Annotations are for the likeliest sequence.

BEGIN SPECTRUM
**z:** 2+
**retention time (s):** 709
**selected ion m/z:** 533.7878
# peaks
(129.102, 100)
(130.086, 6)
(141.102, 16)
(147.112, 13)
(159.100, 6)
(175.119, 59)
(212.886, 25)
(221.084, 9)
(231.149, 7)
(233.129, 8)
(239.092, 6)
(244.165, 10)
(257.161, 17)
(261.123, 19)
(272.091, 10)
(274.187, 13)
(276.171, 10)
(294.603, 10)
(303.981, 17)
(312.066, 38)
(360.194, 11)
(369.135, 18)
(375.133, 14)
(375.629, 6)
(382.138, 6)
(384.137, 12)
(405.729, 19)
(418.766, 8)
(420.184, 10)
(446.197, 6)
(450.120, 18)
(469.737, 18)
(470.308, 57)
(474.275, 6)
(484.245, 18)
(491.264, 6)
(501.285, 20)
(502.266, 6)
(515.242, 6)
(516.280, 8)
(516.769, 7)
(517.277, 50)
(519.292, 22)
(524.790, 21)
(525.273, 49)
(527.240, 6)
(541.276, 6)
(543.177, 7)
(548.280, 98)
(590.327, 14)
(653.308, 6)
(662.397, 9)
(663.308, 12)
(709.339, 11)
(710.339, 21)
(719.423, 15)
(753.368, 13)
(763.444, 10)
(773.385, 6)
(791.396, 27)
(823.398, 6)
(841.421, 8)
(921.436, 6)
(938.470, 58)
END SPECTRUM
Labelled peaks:
m/z 147.112: y1
m/z 244.165: y2
m/z 663.308: y6
m/z 791.396: y7
m/z 938.470: y8
m/z 469.737: y8++
m/z 276.171: b2
m/z 541.276: b4
m/z 823.398: b7
m/z 129.102: y1-H2O
m/z 130.086: y1-NH3
m/z 773.385: y7-H2O
m/z 921.436: y8-NH3
m/z 524.790: precursor-H2O++
m/z 525.273: precursor-NH3++
ID: KFKDPNAPK + a sodium ion in place of a proton (+21.982 Da) (site open) (fairly confident)
Measured neutral mass: 1065.561 Da

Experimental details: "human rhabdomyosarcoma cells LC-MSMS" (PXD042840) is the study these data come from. The analysed material came from Homo sapiens. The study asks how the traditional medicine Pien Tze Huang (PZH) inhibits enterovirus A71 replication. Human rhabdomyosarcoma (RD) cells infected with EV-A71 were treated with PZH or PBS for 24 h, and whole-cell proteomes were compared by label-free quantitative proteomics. The sample: run type: blank. Proteins were subjected to digestion with trypsin. Instrument = Q Exactive HF; fragmentation = HCD.